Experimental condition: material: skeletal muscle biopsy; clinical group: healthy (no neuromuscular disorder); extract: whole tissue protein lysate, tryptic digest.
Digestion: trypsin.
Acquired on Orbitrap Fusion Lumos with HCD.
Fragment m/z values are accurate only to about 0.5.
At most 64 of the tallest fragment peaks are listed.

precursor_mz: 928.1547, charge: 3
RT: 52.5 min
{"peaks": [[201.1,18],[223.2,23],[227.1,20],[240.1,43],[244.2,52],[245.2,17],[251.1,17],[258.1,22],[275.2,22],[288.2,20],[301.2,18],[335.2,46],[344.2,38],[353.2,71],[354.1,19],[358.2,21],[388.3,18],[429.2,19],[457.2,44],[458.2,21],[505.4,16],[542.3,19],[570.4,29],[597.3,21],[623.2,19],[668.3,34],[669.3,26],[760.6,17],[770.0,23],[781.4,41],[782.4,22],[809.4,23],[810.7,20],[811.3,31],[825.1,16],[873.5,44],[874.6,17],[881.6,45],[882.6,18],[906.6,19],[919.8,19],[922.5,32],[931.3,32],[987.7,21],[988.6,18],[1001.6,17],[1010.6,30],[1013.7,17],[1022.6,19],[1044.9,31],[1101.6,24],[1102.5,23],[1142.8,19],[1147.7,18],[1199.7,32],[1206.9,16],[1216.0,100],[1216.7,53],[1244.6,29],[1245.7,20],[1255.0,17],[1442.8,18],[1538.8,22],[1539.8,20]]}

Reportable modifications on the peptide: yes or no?
Yes, it carries cyclisation to pyroglutamate on the N-terminus.

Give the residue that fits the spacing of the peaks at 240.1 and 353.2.
The match is leucine or isoleucine (L/I): gap 113.1, residue mass 113.1.

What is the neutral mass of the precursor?
A neutral mass of 2781.442 Da follows from (m/z − 1.00728) × 3.

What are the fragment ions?
y_2+ +QK	275.2
y_3+ +L	388.3
y_9+	873.5
y_10+ +H	1010.6
y_11+ +H	1147.7
y_14++ +DEK	760.6
y_15++ +E	825.1
y_16++ +L	881.6
y_17++ +V	931.3
y_18++ +L	987.7
y_20++ +DL	1101.6
y_22++ +PM	1216.0
b_2+ +(-17.03)-QK	240.1
b_3+ +L	353.2
b_7+	809.4
b_8+ +L	922.5
b_23++	1255.0
y_2-NH3+	258.1
b_2-NH3+	223.2
b_3-H2O+	335.2
a_6+	668.3
a_7+	781.4
b_3+ M+1	354.1
y_9+ M+1	874.6

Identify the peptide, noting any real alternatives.
(-17.03)-QKLPMDLLVLEDEKHHGAQSAALQK (99%)

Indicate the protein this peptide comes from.
Ankyrin repeat domain-containing protein 2 (ANKRD2, Q9GZV1), residues 64 to 88.

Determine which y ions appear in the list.
y2, y3, y9, y10, y11, y14, y15, y16, y17, y18, y20 and y22.